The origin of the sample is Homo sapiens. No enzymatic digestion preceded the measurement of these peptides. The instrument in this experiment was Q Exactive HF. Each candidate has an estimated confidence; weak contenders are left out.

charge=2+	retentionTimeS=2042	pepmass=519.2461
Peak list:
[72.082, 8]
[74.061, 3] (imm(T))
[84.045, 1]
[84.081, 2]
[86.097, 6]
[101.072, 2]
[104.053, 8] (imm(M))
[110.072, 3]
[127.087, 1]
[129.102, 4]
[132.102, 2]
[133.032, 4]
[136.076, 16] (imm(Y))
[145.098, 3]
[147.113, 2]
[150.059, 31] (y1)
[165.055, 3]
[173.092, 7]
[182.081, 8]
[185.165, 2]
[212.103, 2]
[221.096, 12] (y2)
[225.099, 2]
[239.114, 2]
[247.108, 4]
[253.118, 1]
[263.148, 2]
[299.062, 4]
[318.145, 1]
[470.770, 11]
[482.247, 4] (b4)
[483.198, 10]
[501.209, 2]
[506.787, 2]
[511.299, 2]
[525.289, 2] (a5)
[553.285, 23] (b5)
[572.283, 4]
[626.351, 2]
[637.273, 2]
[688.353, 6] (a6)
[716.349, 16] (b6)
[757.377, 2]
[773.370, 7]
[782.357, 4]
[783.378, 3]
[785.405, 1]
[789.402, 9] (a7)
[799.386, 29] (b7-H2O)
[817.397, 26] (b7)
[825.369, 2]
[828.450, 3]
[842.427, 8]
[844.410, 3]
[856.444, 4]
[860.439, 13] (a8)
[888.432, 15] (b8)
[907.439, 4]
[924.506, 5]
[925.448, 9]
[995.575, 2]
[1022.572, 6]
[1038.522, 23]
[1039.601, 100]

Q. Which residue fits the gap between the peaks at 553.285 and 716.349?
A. The distance between the peaks is 163.064, which fits the residue mass of tyrosine (Y), 163.063.

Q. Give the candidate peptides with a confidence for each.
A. RPNNAYTAM (0.99)